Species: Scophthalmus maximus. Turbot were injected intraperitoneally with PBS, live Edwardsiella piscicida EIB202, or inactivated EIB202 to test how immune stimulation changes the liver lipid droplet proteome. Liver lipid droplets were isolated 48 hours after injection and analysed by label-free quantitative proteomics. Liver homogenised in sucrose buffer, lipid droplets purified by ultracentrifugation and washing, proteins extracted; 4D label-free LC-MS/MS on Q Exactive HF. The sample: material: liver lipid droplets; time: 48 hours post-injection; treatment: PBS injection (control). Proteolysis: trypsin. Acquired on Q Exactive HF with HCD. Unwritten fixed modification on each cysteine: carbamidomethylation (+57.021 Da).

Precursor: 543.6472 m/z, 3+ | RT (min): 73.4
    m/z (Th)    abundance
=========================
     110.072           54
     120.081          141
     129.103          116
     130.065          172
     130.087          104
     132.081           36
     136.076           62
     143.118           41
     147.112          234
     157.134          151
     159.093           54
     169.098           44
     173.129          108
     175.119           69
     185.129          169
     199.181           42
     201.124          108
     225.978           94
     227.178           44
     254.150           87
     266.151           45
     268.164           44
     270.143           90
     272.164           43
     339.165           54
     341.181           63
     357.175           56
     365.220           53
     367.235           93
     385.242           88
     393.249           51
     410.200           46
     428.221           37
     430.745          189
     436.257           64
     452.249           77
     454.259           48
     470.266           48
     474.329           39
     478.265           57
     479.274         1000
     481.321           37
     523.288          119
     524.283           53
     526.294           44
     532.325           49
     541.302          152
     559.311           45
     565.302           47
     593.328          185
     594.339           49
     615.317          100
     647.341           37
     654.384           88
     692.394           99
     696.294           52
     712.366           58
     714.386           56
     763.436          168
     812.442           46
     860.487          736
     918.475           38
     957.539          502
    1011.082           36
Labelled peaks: y9(2+) 479.274, y8 860.487, y9 957.539, y1 147.112, y8(2+) 430.745, y5 593.328, b2 185.129, y7 763.436, b6-H2O 541.302, a2 157.134, imm F 120.081, y1-H2O 129.103, int(SI-CO) 173.129, int(SI) 201.124, y1-NH3 130.087, int(PAVAEF) 615.317, y6 692.394, b4-H2O 367.235, b7-H2O 654.384, b4 385.242, b3-H2O 254.150, int(PPAVA) 436.257, y14-NH3(2+) 714.386, int(PPAV) 365.220, y3 393.249, y9-H2O(2+) 470.266, b5-H2O 454.259, b6 559.311, int(PPA) 266.151, int(PAV) 268.164, int(PA) 169.098, b3 272.164
Sequence: LASISSLPPAVAEFVK (secure)
Molecular formula: C76H125N17O22
Mass error: +0.8 ppm
Share of listed intensity explained: 74%
Cleavages seen: 11 of 15
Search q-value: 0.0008
Neutral mass: 1627.920 Da
Peptide ends: one end was not made by the enzyme
Order taken from the database: L1-A2, A12-E13, F14-V15